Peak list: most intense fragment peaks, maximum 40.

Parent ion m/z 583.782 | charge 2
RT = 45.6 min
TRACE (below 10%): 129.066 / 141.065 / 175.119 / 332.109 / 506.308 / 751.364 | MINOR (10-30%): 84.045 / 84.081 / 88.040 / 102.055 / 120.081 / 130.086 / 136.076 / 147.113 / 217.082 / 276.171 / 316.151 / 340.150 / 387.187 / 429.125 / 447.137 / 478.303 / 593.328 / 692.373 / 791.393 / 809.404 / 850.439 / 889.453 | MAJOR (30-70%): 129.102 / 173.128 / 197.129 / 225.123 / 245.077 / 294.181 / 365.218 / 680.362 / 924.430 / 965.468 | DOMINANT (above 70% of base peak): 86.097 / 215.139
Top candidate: ELDESDIAFK
Chance of being right: 99%
Formula: C51H79N11O20 | Calculated mass: 1165.5503 Da | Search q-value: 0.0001 | Source protein: Coiled-coil domain-containing protein 72 homolog (A0A5K4FDR8) | Residues: 21-30 | Observed mass: 1165.549 Da | Order not shown by the fragments: E1-L2
Interpreted peaks: 147.113 (y1 +K), 294.181 (y2 +F), 365.218 (y3 +A), 478.303 (y4 +I), 593.328 (y5 +D), 680.362 (y6 +S), 809.404 (y7 +E), 924.430 (y8 +D), 129.102 (y1-H2O), 130.086 (y1-NH3), 276.171 (y2-H2O), 791.393 (y7-H2O), 225.123 (b2-H2O), 340.150 (b3-H2O), 102.055 (a1), 215.139 (a2), 217.082 (ES internal), 245.077 (DE internal), 316.151 (SDI internal), 332.109 (DES internal), 387.187 (SDIA internal), 447.137 (DESD internal), 84.045 (imm. E-H2O), 84.081 (imm. K-NH3), 86.097 (imm. L/I), 88.040 (imm. D), 120.081 (imm. F)

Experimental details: The sample under study is from Schistosoma mansoni. Sample conditions: material: esophageal fragment; time: adult, 45 days after mouse infection. Proteolytic enzyme: trypsin.